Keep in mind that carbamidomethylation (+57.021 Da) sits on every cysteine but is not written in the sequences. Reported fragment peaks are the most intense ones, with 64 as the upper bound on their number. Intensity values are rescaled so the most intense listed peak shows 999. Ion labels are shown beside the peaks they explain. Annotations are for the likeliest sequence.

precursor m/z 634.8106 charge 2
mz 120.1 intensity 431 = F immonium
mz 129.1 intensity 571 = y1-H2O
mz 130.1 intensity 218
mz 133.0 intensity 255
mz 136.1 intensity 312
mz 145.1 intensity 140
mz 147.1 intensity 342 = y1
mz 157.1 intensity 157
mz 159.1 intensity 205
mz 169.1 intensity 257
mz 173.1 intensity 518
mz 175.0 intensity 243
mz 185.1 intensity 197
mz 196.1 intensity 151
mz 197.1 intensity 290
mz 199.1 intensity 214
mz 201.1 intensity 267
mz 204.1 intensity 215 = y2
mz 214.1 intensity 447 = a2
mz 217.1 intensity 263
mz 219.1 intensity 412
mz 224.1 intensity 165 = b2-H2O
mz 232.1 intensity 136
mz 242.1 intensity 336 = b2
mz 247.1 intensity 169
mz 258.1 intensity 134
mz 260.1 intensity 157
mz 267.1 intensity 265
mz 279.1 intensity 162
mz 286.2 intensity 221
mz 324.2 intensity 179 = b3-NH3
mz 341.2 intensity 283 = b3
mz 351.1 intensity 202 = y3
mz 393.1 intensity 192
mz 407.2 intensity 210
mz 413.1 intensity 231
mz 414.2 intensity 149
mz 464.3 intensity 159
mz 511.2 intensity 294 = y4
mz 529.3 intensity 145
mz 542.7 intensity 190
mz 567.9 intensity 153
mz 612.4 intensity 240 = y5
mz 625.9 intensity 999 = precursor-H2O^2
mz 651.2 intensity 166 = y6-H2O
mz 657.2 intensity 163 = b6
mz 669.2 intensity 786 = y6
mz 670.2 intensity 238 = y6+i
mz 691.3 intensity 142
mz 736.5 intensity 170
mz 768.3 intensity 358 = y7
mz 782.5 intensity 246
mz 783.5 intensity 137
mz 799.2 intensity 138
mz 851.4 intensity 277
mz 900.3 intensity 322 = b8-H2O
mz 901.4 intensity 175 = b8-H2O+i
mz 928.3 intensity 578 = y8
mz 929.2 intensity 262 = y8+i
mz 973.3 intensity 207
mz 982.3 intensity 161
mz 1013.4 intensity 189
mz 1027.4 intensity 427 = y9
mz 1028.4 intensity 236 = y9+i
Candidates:
1. QLVCVGTCFGK (very strong)
Modifications: only the fixed ones
Matched intensity: 50%
Bond coverage: 9 of 10
Protein match: 60S ribosome subunit biogenesis protein NIP7 homolog (anon-WO0118547.410, Q9VC28)
Residues: 62-72
Observed mass: 1267.607 Da
Residues whose order the peaks leave open: Q1-L2

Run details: The study's record names Drosophila melanogaster and Homo sapiens. Recorded for this sample: strain: S2. The peptides result from digestion with trypsin. The instrument in this experiment was Orbitrap Fusion. MS2 resolution: low (0.5 m/z tolerance).